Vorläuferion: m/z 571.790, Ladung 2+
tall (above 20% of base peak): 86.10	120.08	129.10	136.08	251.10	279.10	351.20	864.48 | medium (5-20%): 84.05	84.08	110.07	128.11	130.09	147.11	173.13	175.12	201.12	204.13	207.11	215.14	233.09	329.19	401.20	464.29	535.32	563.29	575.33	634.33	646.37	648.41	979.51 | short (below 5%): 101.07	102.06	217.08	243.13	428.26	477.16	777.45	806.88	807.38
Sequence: YDSQ[Deamidated]IAIFGK (almost certain)
Mods: deamidation on Q4; Calculated monoisotopic mass: 1141.5655 Da; Share of listed intensity explained: 76%; Protein: E1 ubiquitin-activating enzyme (Uba1, Q8T0L3); Taxon: Drosophila melanogaster; Neutral mass: 1141.565 Da; Residues the ladder does not order: none
Ion assignments: y1 147.11 | y2 204.13 | y3 351.20 | y4 464.29 | y5 535.32 | y6 648.41 | y7 777.45 | y8 864.48 | y9 979.51 | b2 279.10 | y1-H2O 129.10 | y1-NH3 130.09 | b4-H2O 477.16 | a2 251.10 | internal-Q[Deamidated]I-CO 215.14 | internal-SQ[Deamidated] 217.08 | internal-Q[Deamidated]I 243.13 | internal-SQ[Deamidated]IA 401.20 | Imm-K-NH3 84.08 | Imm-L/I 86.10 | Imm-F 120.08 | Imm-Y 136.08

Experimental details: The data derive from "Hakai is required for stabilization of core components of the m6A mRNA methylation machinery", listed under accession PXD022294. The material is from Drosophila melanogaster. Sample conditions: strain: S2R+; material: cells; genotype: control knockdown (lacZ dsRNA). Protease used: trypsin. Instrument: Q Exactive Plus; fragmentation: HCD.